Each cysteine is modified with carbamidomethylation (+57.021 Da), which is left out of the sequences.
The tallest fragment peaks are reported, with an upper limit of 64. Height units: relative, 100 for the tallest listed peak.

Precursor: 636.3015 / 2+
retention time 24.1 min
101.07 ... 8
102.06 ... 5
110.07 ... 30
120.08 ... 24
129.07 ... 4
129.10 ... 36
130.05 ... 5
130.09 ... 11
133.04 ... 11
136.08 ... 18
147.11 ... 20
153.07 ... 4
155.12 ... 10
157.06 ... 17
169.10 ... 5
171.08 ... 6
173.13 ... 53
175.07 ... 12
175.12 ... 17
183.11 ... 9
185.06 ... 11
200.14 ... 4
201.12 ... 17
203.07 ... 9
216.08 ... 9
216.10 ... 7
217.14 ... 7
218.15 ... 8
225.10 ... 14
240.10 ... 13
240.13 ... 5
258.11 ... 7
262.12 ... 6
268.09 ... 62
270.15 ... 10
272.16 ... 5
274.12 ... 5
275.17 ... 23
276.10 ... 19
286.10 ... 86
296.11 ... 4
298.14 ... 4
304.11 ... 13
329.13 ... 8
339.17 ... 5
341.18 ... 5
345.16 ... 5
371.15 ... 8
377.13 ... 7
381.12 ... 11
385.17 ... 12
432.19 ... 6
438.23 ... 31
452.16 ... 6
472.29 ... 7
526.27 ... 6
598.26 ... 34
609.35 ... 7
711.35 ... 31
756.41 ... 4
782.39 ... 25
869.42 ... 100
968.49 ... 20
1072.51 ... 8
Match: DSTVSALCYGAK
Estimated confidence: near certain
Other contenders: none
Modified residues: only the fixed ones; Monoisotopic mass: 1270.5864 Da; Precursor mass error: +1.6 ppm; Matched intensity: 59%; Backbone bonds with an ion: 10 of 11; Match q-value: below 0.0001; Neutral mass: 1270.588 Da; Order not fixed by the main ion series: D1-S2
Marked peaks:
101.07 → internal GA-CO
129.07 → internal GA
129.10 → y1-H2O
130.09 → y1-NH3
133.04 → Imm-C(cam)
136.08 → Imm-Y
147.11 → y1
175.07 → a2
185.06 → b2-H2O
200.14 → y2-H2O
201.12 → y2-NH3
203.07 → b2
218.15 → y2
272.16 → internal SAL
274.12 → internal LC
275.17 → y3
286.10 → b3-H2O
304.11 → b3
345.16 → internal ALC
381.12 → internal CYG
385.17 → b4-H2O
432.19 → internal SALC
438.23 → y4
452.16 → internal CYGA
526.27 → y10-H2O++
598.26 → y5
711.35 → y6
782.39 → y7
869.42 → y8
968.49 → y9

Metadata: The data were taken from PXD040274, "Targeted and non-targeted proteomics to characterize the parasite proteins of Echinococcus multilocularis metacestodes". Sample source (organism): Echinococcus multilocularis. Protein digestion was performed with trypsin. Fragmentation method: HCD.